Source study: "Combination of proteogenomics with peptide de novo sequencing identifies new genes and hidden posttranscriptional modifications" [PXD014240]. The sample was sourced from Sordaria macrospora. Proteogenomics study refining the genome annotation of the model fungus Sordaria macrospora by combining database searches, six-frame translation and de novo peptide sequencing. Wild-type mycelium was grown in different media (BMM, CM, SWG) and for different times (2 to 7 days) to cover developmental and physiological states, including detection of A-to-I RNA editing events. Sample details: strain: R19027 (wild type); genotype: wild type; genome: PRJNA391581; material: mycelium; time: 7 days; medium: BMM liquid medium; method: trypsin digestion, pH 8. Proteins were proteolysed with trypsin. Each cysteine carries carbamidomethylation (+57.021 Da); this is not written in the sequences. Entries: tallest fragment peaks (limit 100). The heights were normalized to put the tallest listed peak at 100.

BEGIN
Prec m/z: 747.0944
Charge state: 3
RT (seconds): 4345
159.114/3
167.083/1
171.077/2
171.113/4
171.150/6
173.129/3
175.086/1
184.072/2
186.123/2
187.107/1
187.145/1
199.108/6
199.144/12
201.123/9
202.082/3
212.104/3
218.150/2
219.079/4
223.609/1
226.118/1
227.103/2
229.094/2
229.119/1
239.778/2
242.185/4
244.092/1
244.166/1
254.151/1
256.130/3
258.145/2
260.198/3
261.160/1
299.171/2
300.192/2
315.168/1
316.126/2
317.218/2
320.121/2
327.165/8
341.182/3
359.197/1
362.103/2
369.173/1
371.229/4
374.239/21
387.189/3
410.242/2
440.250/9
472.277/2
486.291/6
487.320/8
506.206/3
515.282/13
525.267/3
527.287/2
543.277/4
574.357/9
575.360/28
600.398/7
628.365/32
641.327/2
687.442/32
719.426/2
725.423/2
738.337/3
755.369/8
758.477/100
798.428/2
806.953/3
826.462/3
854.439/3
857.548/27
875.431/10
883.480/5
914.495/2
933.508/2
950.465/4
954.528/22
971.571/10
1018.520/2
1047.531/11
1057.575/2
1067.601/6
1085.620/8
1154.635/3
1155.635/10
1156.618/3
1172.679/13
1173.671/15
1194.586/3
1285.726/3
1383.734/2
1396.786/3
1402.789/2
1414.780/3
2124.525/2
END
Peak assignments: 260.20: y2 +IK | 317.22: y3 +G | 159.11: y3^2 | 374.24: y4 +G | 487.32: y5 +L | 244.17: y5^2 | 600.40: y6 +L | 687.44: y7 +S | 758.48: y8 +A | 857.55: y9 +V | 971.57: y10 +N | 486.29: y10^2 | 1085.62: y11 +N | 1172.68: y12 +S | 1285.73: y13 +L | 242.19: b2 +LK | 371.23: b3 +E | 472.28: b4 +T | 628.37: b6 +GV | 725.42: b7 +P | 826.46: b8 +T | 883.48: b9 +G | 954.53: b10 +A | 1067.60: b11 +L | 1154.64: b12 +S | 933.51: b19^2 | 300.19: y3-17 | 1155.64: y12-17 | 1396.79: y15-17 | 171.11: int. VA | 173.13: int. LS-28 | 184.07: int. SN-18 | 199.11: int. PT | 201.12: int. LS | 202.08: int. SN | 229.09: int. NN | 254.15: int. GVP | 256.13: int. PTG | 258.15: int. KE | 315.17: int. LSN | 316.13: int. SNN | 327.17: int. PTGA | 387.19: int. ETGV | 440.25: int. PTGAL
Interpretation: LKETGVPTGALSNNVASLLGGIK - confident
Modified residues: none
Molecular formula: C98H171N27O32
Calculated monoisotopic mass: 2238.2583 Da
Bonds covered: 19 of 22
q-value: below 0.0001
Source protein: SLY1 protein (SMACR_07829, A0A8S8ZNL5)
Residues: 536-558
Protein's organism: Sordaria macrospora
Neutral mass: 2238.261 Da
Residues the ladder does not order: L1-K2, G5-V6, I22-K23